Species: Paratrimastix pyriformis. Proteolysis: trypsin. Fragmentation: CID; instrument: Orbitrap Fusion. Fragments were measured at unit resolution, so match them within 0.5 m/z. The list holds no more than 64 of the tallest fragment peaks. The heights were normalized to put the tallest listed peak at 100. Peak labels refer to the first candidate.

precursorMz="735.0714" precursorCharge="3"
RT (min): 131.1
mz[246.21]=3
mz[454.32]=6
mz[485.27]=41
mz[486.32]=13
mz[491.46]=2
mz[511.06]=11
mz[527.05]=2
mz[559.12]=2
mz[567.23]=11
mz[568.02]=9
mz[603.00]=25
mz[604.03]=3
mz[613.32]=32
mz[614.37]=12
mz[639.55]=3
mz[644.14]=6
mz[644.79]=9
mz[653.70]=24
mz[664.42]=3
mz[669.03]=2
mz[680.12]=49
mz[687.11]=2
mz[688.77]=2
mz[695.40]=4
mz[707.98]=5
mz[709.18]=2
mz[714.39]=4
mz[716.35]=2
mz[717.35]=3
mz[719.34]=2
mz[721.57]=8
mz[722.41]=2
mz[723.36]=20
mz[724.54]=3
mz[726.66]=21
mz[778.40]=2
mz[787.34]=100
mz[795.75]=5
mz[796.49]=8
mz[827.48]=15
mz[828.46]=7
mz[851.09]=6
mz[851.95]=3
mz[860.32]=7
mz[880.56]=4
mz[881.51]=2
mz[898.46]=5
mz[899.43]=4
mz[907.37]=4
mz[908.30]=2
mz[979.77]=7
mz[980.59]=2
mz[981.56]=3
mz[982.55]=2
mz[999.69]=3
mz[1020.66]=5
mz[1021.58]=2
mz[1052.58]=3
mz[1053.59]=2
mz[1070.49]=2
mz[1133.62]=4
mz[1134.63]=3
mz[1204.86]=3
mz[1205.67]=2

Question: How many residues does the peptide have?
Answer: 19 residues.

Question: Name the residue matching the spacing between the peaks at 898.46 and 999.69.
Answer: The gap comes to 101.23. The residue that fits is threonine (T), residue mass 101.05.

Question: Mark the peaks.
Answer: 246.21 -> y2, 485.27 -> y5, 613.32 -> y6, 726.66 -> y7, 827.48 -> y8, 898.46 -> y9, 999.69 -> y10, 1070.49 -> y11, 664.42 -> b4, 778.40 -> b5, 907.37 -> b6, 1020.66 -> b7, 511.06 -> b7^2, 1133.62 -> b8, 567.23 -> b8^2, 603.00 -> b9^2, 653.70 -> b10^2, 979.77 -> b17^2, 680.12 -> b11-H2O^2, 787.34 -> b13-H2O^2, 644.79 -> b10-H2O^2 or b10-NH3^2, 486.32 -> y5+i, 614.37 -> y6+i, 828.46 -> y8+i, 908.30 -> b6+i, 1021.58 -> b7+i, 1134.63 -> b8+i

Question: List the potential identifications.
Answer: (tmt)-SM(ox)SLNELLATATLQPAAAR
Match confidence: confident

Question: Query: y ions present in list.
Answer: y2, y5, y6, y7, y8, y9, y10 and y11.

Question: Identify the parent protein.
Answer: HECT E3 ubiquitin ligase (PAPYR_11101, A0ABQ8U8Q8), residues 2260 to 2278.

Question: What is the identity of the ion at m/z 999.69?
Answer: You are looking at y10 at m/z 999.69, which corresponds to the last 10 residues (TATLQPAAAR), charge 1+.